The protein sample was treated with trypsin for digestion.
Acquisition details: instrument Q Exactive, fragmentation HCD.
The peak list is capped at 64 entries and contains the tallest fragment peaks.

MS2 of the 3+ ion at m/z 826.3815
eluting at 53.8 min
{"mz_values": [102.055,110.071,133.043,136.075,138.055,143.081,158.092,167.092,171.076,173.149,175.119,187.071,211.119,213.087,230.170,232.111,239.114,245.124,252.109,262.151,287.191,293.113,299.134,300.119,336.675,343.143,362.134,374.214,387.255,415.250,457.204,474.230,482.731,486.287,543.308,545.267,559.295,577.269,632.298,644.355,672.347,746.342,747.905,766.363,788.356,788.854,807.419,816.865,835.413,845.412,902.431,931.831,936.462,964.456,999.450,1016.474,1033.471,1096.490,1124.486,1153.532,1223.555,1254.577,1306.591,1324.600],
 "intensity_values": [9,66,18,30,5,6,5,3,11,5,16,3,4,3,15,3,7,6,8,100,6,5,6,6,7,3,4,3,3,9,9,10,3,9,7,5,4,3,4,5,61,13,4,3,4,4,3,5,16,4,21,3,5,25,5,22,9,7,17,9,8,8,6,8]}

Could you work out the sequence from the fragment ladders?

Neutral mass 2476.123 Da (precursor m/z 826.3815, 3+).

For the y series, read from the C-terminus and start from water plus a proton (19.018):
y1 175.119: +156.101 = R
y2 262.151: +87.032 = S
y4 474.230: +212.079 = perhaps D + P (order unknown)
y5 545.267: +71.037 = A
y6 632.298: +87.031 = S
y7 746.342: +114.044 = N
y8 845.412: +99.070 = V
y9 902.431: +57.019 = G
y10 1016.474: +114.043 = N
y11 1153.532: +137.058 = H
y12 1254.577: +101.045 = T
The gap from the last y ion to the whole peptide (MH+) is 1222.55, which corresponds to residues not identified by this step

The b-ion series, read from the N-terminus, with a start of 1.007 (one proton):
b1 287.191: +286.184 = G with the terminal +229.16
b2 415.250: +128.059 = Q
b3 486.287: +71.037 = A
b4 543.308: +57.021 = G
b5 672.347: +129.039 = E
b6 835.413: +163.066 = Y
b7 964.456: +129.043 = E
b8 1124.486: +160.030 = C(+57.02)
b9 1223.555: +99.069 = V
b10 1324.600: +101.045 = T

Result: [+229.1629]-GQAGEYEC[+57.0215]VTHNGVNSA{212.079}SR, incomplete where a mass is shown.

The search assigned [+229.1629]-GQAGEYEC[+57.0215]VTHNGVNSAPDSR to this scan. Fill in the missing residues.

- PD: calculated 212.080, observed 212.079
Total: 2476.124 Da calculated, 2476.123 Da from the precursor.

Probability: 99%
Fragment matches:
Imm-E	102.06
Imm-H	110.07
Imm-C(cam)	133.04
Imm-Y	136.08
y1-NH3	158.09
y1	175.12
GE internal	187.07
TH-CO internal	211.12
PD internal	213.09
intact tag	230.17
TH internal	239.11
y2-NH3	245.12
HN internal	252.11
y2	262.15
b1	287.19
EY internal	293.11
PDS internal	300.12
a2	387.26
b2	415.25
y4-NH3	457.20
y4	474.23
b3	486.29
b4	543.31
y5	545.27
y11^2+	577.27
y6	632.30
a5	644.36
b5	672.35
y7	746.34
b12^2+	788.36
b12^2+ M+1	788.85
a6	807.42
b13^2+	816.87
b6	835.41
y8	845.41
y9	902.43
a7	936.46
b7	964.46
y10-NH3	999.45
y10	1016.47
a8	1096.49
b8	1124.49
y11	1153.53
b9	1223.56
y12	1254.58
b10-H2O	1306.59
b10	1324.60